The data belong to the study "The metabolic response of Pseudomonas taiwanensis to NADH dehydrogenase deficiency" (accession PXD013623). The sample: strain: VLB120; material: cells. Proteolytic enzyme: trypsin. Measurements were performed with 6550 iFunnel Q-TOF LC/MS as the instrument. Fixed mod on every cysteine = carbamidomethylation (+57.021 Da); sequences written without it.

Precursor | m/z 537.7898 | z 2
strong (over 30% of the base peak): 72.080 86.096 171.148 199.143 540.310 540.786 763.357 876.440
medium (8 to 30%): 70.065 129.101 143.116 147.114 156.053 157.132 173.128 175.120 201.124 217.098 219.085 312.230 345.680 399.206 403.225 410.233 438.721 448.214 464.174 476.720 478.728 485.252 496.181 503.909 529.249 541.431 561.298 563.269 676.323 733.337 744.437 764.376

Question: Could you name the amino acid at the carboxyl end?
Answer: R = arginine.

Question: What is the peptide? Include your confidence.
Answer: VVISDLGTDR
Conf.: firm

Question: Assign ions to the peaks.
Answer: 72.080 imm. V; 86.096 imm. L/I; 171.148 a2; 173.128 internal IS-28; 175.120 y1; 199.143 b2; 201.124 internal IS; 312.230 b3; 438.721 y8^2; 448.214 y4; 561.298 y5; 676.323 y6; 763.357 y7; 876.440 y8

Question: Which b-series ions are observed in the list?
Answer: b2 and b3.

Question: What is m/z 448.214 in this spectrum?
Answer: m/z 448.214 represents y4, namely the last 4 residues (GTDR), charge 1+.